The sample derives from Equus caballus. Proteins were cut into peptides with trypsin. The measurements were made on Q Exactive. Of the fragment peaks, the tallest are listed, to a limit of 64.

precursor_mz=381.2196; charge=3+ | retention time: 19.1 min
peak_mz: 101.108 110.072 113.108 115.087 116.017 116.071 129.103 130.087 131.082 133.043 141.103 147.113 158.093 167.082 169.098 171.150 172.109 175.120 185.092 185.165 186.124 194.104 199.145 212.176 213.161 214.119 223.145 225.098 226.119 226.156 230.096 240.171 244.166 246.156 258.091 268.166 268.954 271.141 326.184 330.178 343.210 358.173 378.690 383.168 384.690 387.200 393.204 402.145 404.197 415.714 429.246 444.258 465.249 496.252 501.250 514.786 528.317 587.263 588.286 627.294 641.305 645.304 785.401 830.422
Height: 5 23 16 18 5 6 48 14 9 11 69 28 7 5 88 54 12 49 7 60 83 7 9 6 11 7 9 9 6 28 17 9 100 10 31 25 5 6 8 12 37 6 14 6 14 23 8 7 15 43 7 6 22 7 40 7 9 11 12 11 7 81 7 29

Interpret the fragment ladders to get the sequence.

For the precursor at m/z 381.2196 in charge state 3+, the neutral mass is 1140.637 Da.

From a start of water plus a proton (19.018), the y ions read from the C-terminal end:
y1 147.113: +128.095 = K
y2 244.166: +97.053 = P
y3 404.197: +160.031 = C(+57.02)
y4 501.250: +97.053 = P
y5 588.286: +87.036 = S
y6 645.304: +57.018 = G
y7 830.422: +185.118 = K(+57.02)
Difference between MH+ and the last y ion: 311.22 = an unread stretch

Reading, N- to C-terminus: <gap 311.22>K[Carbamidomethyl]GSPC[Carbamidomethyl]PK (unresolved stretches are given as masses).

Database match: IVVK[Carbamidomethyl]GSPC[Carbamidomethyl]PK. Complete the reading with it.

311.22 Da is IVV, whose residues add up to 311.221.
Its calculated mass is 1140.633 Da, and the precursor gives 1140.637.

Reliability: very likely
Interpreted peaks:
101.108 imm. K
129.103 y_1-H2O
130.087 y_1-NH3
133.043 imm. C(cam)
147.113 y_1
185.165 a_2
213.161 b_2
226.156 y_2-H2O
240.171 b_4-H2O^2
244.166 y_2
330.178 int K[Carbamidomethyl]GS
402.145 int GSPC[Carbamidomethyl]
404.197 y_3
415.714 y_7^2
429.246 int VK[Carbamidomethyl]GS
465.249 y_8^2
501.250 y_4
514.786 y_9^2
588.286 y_5
627.294 y_6-H2O
645.304 y_6
830.422 y_7